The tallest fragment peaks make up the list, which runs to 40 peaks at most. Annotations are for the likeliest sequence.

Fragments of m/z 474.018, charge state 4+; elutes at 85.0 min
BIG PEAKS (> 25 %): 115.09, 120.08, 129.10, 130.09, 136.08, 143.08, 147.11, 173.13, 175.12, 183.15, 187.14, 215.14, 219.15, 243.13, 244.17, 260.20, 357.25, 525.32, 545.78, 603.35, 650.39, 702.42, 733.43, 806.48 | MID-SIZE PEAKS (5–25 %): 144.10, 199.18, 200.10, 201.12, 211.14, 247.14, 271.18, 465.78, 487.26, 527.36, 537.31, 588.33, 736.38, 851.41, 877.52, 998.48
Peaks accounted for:
y1: 147.11
y2: 260.20
y3: 357.25
y5: 527.36
b2: 243.13
b9++: 545.78
y1-H2O: 129.10
y1-NH3: 130.09
b5-H2O: 537.31
a2: 215.14
immonium Y: 136.08
Possible identities: {"IEIAQK[+58.0055]HPDIYAVPIK": "long shot, 35%"}
Measured neutral mass: 1892.043 Da

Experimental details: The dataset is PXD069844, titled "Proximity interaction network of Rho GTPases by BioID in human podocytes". The material is from Homo sapiens. Sample conditions: material: immortalized podocytes, streptavidin pulldown; treatment: BioID bait Cdc42; genotype: wild type. For digestion, trypsin was used. The instrument was Orbitrap Fusion.